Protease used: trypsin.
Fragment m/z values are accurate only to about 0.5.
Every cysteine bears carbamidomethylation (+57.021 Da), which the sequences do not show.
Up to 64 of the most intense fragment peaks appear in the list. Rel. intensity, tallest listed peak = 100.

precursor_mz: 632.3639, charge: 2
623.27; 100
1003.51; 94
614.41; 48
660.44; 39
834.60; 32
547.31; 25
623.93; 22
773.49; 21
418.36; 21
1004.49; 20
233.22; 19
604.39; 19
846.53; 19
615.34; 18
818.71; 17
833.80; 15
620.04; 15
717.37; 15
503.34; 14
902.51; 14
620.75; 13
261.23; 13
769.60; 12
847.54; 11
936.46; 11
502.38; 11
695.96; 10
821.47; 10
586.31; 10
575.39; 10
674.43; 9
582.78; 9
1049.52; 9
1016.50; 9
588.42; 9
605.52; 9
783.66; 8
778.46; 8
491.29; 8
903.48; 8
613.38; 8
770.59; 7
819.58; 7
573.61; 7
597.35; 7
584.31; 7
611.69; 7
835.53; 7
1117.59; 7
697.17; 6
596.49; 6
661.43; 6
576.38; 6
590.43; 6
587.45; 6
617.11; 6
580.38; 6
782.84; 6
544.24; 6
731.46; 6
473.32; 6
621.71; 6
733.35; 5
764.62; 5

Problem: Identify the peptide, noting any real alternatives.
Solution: FITELIEGLTK (prob. 99%)

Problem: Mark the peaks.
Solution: a2 233.22 | b2 261.23 | y4 418.36 | b4-H2O 473.32 | b4 491.29 | y9(2+) 502.38 | y5 547.31 | b5-H2O 586.31 | b5 604.39 | b5 iso1 605.52 | precursor-H2O(2+) 623.27 | y6 660.44 | y6 iso1 661.43 | b6 717.37 | y7 773.49 | b7 846.53 | b7 iso1 847.54 | y8 902.51 | b8 903.48 | y9 1003.51 | y9 iso1 1004.49 | b9 1016.50 | b10 1117.59